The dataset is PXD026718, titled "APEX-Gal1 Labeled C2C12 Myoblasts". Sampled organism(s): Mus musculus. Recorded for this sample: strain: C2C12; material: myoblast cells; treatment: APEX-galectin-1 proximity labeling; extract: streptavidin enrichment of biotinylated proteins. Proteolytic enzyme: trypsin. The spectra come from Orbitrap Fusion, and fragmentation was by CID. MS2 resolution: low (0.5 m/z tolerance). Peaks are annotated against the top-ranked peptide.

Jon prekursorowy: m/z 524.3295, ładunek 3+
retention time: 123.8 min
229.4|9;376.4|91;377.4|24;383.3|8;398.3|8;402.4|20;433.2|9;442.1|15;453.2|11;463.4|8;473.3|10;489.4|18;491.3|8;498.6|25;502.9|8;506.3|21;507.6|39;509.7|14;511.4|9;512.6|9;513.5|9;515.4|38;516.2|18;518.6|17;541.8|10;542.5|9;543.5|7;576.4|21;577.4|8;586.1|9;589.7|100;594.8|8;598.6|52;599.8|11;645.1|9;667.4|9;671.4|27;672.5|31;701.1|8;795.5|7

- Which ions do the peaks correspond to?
  376.4 = y_1 +K[TMT6plex] | 489.4 = y_2 +I | 576.4 = y_3 +S | 453.2 = y_7++ | 594.8 = y_11++ | 701.1 = y_13++ +IV | 383.3 = b_4 | 511.4 = b_6 +GA | 667.4 = b_8 +GV | 498.6 = b_12++ | 541.8 = b_13++ +S | 598.6 = b_14++ +I | 589.7 = b_14-H2O++ | 518.6 = precursor-H2O+++ | 377.4 = y_1 isotope | 577.4 = y_3 isotope

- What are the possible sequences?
  VAIVGAGVSGLASIK[TMT6plex], 0.99

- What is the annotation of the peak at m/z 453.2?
  For m/z 453.2, the assignment is y_7++: the last 7 residues (SGLASIK), charge 2+.

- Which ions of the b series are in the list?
  b4, b6, b8, b12, b13 and b14.

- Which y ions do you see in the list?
  y1, y2, y3, y7, y11 and y13.